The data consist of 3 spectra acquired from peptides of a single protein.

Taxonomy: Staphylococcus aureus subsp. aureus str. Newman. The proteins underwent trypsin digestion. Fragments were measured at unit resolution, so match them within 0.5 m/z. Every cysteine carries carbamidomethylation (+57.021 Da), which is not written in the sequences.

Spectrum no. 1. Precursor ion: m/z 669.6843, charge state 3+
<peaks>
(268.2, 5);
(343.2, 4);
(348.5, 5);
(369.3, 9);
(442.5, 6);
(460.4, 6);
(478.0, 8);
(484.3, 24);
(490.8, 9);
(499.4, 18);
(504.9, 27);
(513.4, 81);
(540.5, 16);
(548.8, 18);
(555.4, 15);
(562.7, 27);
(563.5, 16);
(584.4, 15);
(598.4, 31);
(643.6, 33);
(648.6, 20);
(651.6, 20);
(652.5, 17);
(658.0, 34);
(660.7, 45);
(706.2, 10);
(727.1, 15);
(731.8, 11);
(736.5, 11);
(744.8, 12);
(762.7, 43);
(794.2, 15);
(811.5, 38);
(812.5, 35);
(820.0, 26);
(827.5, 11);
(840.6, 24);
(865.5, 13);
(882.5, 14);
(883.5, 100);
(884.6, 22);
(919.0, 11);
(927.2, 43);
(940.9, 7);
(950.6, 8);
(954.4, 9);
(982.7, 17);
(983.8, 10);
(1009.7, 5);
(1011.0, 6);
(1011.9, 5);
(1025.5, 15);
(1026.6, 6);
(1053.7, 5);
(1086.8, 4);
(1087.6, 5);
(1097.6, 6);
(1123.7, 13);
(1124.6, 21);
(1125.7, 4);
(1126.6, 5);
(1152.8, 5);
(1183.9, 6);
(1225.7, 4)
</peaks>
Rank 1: M[Oxidation]NK[Label:13C(6)15N(2)]TDLINAVAEQADLTK[Label:13C(6)15N(2)]
Reliability: 0.99
Fragment assignments:
369.3: y3
442.5: y8(2+)
478.0: b8(2+)
484.3: y4
499.4: b4
513.4: b9(2+)
555.4: y5
562.7: b10(2+)
584.4: y11(2+)
598.4: b11(2+)
727.1: b13(2+)
762.7: b14(2+)
820.0: b15(2+)
840.6: b7
865.5: y8-H2O
883.5: y8
884.6: y8+i
927.2: b17(2+)
954.4: b8
982.7: y9
983.8: y9+i
1025.5: b9
1026.6: b9+i
1053.7: y10
1124.6: b10
1125.7: b10+i

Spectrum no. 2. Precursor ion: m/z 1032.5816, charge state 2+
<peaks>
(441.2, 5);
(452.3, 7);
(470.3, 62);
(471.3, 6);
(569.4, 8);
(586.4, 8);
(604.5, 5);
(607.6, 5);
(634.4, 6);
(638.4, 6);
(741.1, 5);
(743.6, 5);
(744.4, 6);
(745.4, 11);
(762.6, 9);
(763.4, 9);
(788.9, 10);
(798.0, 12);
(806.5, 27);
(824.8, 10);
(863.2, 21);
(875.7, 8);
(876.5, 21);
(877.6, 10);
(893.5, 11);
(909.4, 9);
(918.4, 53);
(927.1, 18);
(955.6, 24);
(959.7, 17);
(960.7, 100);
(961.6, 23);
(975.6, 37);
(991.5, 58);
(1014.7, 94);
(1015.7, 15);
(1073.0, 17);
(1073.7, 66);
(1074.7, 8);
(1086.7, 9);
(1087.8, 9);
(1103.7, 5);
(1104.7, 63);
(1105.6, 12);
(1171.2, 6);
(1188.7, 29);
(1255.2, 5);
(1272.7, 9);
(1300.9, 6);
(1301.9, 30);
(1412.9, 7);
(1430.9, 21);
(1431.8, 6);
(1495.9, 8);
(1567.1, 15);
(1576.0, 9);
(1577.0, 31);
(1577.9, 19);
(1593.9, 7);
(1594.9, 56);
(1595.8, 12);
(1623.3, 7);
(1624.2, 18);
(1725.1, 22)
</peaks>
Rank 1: NPQTGK[Label:13C(6)15N(2)]EIDIPASK[Label:13C(6)15N(2)]VPAFK[Label:13C(6)15N(2)]
Reliability: 0.99
Fragment assignments:
441.2: b4
452.3: y4-H2O
470.3: y4
471.3: y4+i
569.4: y5
634.4: b6
745.4: b7-H2O
763.4: b7
798.0: b15(2+)
863.2: y16(2+)
876.5: b8
877.6: b8+i
927.1: y17(2+)
955.6: b18(2+)
960.7: y9
961.6: y9+i
975.6: y18(2+)
991.5: b9
1073.7: y10
1074.7: y10+i
1104.7: b10
1105.6: b10+i
1188.7: y11
1272.7: b12
1301.9: y12
1412.9: y13-H2O
1430.9: y13
1431.8: y13+i
1495.9: b14
1567.1: y14
1577.0: b15-H2O
1594.9: b15
1595.8: b15+i
1725.1: y16

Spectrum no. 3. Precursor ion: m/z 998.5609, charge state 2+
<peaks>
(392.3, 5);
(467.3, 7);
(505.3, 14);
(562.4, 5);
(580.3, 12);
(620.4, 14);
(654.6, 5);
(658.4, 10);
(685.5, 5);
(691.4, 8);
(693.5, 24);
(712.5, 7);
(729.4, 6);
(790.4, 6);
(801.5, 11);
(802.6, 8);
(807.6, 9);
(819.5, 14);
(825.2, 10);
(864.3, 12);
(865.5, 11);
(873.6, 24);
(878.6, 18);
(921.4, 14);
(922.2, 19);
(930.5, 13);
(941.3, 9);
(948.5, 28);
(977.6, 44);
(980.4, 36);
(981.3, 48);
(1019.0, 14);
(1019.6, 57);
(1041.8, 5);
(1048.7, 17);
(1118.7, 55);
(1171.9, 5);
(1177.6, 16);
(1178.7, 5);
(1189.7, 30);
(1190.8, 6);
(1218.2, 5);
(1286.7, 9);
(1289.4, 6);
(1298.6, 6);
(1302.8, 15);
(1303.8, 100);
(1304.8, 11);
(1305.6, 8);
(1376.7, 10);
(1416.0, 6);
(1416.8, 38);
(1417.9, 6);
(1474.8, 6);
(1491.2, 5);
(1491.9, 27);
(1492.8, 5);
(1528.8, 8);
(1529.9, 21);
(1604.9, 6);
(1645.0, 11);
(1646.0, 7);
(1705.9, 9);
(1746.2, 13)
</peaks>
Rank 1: NK[Label:13C(6)15N(2)]TDLINAVAEQADLTK[Label:13C(6)15N(2)]K[Label:13C(6)15N(2)]
Reliability: 0.98
Fragment assignments:
392.3: y3
467.3: b4
505.3: y4
562.4: b5-H2O
580.3: b5
620.4: y5
691.4: y6
693.5: b6
790.4: b7-NH3
801.5: y7-H2O
807.6: b7
819.5: y7
873.6: y16(2+)
878.6: b8
930.5: y8-H2O
948.5: y8
977.6: b9
1019.6: y9
1048.7: b10
1118.7: y10
1177.6: b11
1178.7: b11+i
1189.7: y11
1190.8: y11+i
1286.7: y12-NH3
1303.8: y12
1304.8: y12+i
1376.7: b13
1416.8: y13
1417.9: y13+i
1474.8: b14-NH3
1491.9: b14
1492.8: b14+i
1529.9: y14
1604.9: b15
1645.0: y15
1646.0: y15+i
1705.9: b16
1746.2: y16

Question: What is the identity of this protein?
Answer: DNA-binding protein HU (hup, Q99U17).

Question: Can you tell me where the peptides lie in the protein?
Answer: MNKTDLINAVAEQADLTK (1-18), NKTDLINAVAEQADLTKK (2-19), NPQTGKEIDIPASKVPAFK (62-80).

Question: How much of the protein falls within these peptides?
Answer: Residue count: 38 covered of 90 total (42%).